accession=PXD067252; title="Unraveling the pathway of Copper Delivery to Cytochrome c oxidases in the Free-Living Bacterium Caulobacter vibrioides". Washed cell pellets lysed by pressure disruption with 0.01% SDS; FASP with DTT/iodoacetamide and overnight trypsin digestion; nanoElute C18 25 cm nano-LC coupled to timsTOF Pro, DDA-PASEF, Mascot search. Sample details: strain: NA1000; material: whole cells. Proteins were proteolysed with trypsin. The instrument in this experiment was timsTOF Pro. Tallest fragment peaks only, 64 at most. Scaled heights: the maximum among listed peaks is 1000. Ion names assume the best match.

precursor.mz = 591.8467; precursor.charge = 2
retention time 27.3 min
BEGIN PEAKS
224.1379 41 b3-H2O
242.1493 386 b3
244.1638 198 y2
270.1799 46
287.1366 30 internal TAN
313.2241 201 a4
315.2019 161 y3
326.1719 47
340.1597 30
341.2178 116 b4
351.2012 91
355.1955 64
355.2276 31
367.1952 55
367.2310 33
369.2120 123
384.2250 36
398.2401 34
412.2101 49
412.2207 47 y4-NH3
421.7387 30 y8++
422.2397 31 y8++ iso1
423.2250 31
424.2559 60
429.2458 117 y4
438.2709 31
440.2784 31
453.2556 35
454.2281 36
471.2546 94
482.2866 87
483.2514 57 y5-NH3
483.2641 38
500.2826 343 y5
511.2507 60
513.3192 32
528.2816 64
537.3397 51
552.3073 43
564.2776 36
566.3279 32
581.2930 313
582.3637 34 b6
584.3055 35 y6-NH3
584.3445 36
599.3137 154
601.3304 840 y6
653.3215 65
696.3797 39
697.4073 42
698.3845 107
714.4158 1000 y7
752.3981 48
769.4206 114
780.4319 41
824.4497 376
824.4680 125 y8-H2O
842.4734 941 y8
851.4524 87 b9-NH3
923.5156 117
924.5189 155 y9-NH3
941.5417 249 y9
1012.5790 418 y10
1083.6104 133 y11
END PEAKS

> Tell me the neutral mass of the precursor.
By the relation M = (m/z − 1.00728) × 2, M is 1181.679 Da.

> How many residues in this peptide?
It contains 12 residues.

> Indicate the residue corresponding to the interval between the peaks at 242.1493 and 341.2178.
The peaks are 99.0685 apart, matching valine (V) with residue mass 99.0684.

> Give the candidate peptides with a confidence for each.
{"VAAVQLTANAPK": "99%"}

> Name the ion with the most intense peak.
Ion: y7. m/z: 714.4158. Corresponds to the last 7 residues (LTANAPK), charge 1+.

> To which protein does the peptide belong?
Glucosamine-6-phosphate deaminase (CCNA_00453, A0A0H3C5F8), residues 39 to 50.

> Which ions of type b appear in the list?
b3, b4 and b6.

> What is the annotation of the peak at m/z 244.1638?
The identity of the m/z 244.1638 peak is y2: the last 2 residues (PK), charge 1+.